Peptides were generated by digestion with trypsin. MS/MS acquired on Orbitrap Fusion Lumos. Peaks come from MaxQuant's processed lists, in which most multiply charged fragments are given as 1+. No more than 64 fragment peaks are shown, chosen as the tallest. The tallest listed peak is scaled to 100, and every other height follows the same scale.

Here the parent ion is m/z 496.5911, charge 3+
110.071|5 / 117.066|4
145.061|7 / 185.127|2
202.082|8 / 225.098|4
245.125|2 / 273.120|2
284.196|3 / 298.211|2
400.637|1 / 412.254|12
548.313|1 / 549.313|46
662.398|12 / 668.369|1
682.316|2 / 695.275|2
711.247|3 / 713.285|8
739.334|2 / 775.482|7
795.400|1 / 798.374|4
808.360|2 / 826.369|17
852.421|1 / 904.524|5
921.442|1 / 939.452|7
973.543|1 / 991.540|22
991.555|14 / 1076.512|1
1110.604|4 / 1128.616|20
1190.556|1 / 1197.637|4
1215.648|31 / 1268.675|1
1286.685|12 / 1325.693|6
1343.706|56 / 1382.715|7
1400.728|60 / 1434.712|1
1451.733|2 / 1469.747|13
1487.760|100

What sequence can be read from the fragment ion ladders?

A precursor at m/z 496.5911 with charge 3+ means a neutral mass of 1486.751 Da.

y ladder from the C-terminus, baseline water + proton = 19.018:
y1 185.127: +166.109 = R(+10.01)
y2 298.211: +113.084 = L/I
y3 412.254: +114.043 = N
y4 549.313: +137.059 = H
y5 662.398: +113.085 = L/I
y6 775.482: +113.084 = L/I
y7 904.524: +129.042 = E
y8 991.555: +87.031 = S
y9 1128.616: +137.061 = H
y10 1215.648: +87.032 = S
y11 1286.685: +71.037 = A
y12 1343.706: +57.021 = G
y13 1400.728: +57.022 = G
Delta (MH+ - last y): 87.03 = S

b fragments, read from the N-terminus, starting with one proton (1.007):
b2 145.061: +144.054 = a gap that could be G + S
b3 202.082: +57.021 = G
b4 273.120: +71.038 = A
b 713.285: +440.165 = an open gap
b 826.369: +113.084 = L/I
b 939.452: +113.083 = L/I
b 1076.512: +137.060 = H
b 1190.556: +114.044 = N
End of the b ladder to MH+ - H2O: 279.19 = an open gap

The peptide in the match is SGGASHSELIHNLR(+10), at 1486.752 Da by calculation. Caveat: nothing in these steps tells L from I.

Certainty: 0.99
Marked peaks:
* 110.071 = immonium H
* 117.066 = a(2)
* 145.061 = b(2)
* 185.127 = y(1)
* 202.082 = b(3)
* 225.098 = internal SH
* 245.125 = a(4)
* 273.120 = b(4)
* 298.211 = y(2)
* 412.254 = y(3)
* 549.313 = y(4)
* 662.398 = y(5)
* 695.275 = b(8)-H2O
* 713.285 = b(8)
* 775.482 = y(6)
* 798.374 = a(9)
* 808.360 = b(9)-H2O
* 826.369 = b(9)
* 904.524 = y(7)
* 921.442 = b(10)-H2O
* 939.452 = b(10)
* 973.543 = y(8)-H2O
* 991.555 = y(8)
* 1076.512 = b(11)
* 1110.604 = y(9)-H2O
* 1128.616 = y(9)
* 1190.556 = b(12)
* 1197.637 = y(10)-H2O
* 1215.648 = y(10)
* 1268.675 = y(11)-H2O
* 1286.685 = y(11)
* 1325.693 = y(12)-H2O
* 1343.706 = y(12)
* 1382.715 = y(13)-H2O
* 1400.728 = y(13)
* 1487.760 = p